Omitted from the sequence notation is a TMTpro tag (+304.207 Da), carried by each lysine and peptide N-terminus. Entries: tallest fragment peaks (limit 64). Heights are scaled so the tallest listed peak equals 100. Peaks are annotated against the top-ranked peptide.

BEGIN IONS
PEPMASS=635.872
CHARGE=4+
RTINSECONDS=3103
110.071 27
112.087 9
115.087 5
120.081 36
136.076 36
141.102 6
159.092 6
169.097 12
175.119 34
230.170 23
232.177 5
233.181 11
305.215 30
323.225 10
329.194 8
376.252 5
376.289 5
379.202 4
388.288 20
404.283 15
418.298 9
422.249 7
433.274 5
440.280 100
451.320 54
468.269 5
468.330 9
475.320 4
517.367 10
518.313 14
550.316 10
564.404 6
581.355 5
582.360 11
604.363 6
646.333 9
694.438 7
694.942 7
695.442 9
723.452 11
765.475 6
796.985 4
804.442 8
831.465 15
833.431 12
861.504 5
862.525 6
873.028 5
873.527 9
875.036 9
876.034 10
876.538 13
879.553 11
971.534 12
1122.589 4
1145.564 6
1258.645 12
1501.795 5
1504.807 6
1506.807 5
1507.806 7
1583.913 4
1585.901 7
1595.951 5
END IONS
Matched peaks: 175.12 y1 +R | 329.19 y3 +PG | 879.55 y8 | 440.28 y8^2+ | 404.28 b1 +V | 517.37 b2 +I | 831.47 b12^2+ | 468.27 y4-NH3 | 581.36 y5-NH3 | 694.44 y6-NH3 | 765.48 y7-NH3 | 862.53 y8-NH3 | 376.29 a1 | 112.09 immonium R-NH3 | 305.22 tag ion
Possible sequences:
1) VIMATNRIETLDPALIRPGR, probability 90%
Molecular formula: C105[13C]7H195N31[15N]2O31S
Calculated mass: 2539.4593 Da
Matched intensity: 34%
Bonds covered: 5 of 19
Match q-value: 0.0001
Protein's organism: Homo sapiens
Neutral mass: 2539.459 Da
Order taken from the database: M3-D12, P13-R17, P18-G19

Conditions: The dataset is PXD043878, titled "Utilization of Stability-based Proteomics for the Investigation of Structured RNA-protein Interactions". The sample was taken from Homo sapiens. The sample: strain: LNCaP; material: nuclear lysate. Cleavage enzyme: trypsin. Spectra were recorded on Orbitrap Exploris 480 using HCD fragmentation.